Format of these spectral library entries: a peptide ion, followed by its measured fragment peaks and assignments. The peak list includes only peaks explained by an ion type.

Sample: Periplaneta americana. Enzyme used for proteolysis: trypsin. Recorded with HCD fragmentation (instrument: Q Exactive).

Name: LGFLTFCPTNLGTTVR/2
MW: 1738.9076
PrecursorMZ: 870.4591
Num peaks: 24
120.081 67 F immonium
171.113 3 b2
175.118 4 y1
197.126 2 internal LT-H2O
205.097 4 internal GF
215.139 8 internal LT
233.165 4 internal FL-CO
261.159 3 internal FL
318.181 52 b3
419.227 8 internal GFLT
479.768 8 y9++
514.301 9 b5-H2O
532.311 3 b5
533.303 12 y5
661.367 4 b6-H2O
760.429 2 y7
861.471 4 y8
941.510 3 y9-NH3
958.532 100 y9
1044.519 4 y10-NH3
1061.538 79 y10
1208.610 81 y11
1291.654 2 y12-H2O
1309.655 73 y12
Confidence in the match: high

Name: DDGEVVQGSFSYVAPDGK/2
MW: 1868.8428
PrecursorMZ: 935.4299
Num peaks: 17
187.072 30 internal GE
204.135 39 y2
286.140 34 internal GEV
288.083 17 b3
302.096 9 internal DGE
399.116 15 b4-H2O
416.214 100 y4
417.129 62 b4
469.240 12 y5-H2O
487.253 77 y5
516.193 46 b5
586.322 16 y6
836.401 13 y8
1127.522 43 y11
1238.557 32 y12-NH3
1255.576 29 y12
1354.647 34 y13
Confidence in the match: high